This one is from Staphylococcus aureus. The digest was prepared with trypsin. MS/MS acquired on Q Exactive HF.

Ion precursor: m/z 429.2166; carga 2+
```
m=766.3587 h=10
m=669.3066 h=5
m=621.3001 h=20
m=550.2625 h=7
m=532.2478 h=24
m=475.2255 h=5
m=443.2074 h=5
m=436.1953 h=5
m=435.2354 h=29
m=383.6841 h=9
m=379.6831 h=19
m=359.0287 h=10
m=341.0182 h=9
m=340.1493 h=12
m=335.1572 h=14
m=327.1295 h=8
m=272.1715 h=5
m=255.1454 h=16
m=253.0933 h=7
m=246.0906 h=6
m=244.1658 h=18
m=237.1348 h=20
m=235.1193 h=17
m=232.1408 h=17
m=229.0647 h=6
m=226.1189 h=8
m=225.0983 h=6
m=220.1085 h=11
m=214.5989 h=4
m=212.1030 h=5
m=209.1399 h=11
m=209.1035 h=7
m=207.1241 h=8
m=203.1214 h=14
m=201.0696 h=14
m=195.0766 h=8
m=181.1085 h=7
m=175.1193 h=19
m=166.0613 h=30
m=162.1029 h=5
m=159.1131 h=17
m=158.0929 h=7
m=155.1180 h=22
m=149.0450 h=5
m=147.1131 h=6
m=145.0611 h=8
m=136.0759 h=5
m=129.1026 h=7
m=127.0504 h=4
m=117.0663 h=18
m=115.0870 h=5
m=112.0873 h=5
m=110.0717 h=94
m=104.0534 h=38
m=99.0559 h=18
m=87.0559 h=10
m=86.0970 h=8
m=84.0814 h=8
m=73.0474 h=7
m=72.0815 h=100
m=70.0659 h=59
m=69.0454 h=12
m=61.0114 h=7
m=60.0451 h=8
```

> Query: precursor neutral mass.
856.419 Da, i.e. (m/z − 1.00728) × 2.

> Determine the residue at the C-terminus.
Arginine, symbol R.

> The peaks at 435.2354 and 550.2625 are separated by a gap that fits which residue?
That is a gap of 115.0271, so it matches aspartate (D) (residue mass 115.0269).

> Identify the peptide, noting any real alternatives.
{"VHADYPR": "very strong"}

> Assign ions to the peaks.
imm P at 70.0659; imm V at 72.0815; imm H at 110.0717; imm R-NH3 at 112.0873; imm Y at 136.0759; y1-NH3+ at 158.0929; y1+ at 175.1193; internal-HA-CO at 181.1085; internal-HA at 209.1035; a2+ at 209.1399; b4++ at 212.1030; b2+ at 237.1348; y2-NH3+ at 255.1454; y2+ at 272.1715; y6++ at 379.6831; y3+ at 435.2354; y4-H2O+ at 532.2478; y4+ at 550.2625; y5+ at 621.3001

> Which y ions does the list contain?
y1, y2, y3, y4, y5 and y6.

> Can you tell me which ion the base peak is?
mz=72.0815; ion=imm V; description=the immonium ion of valine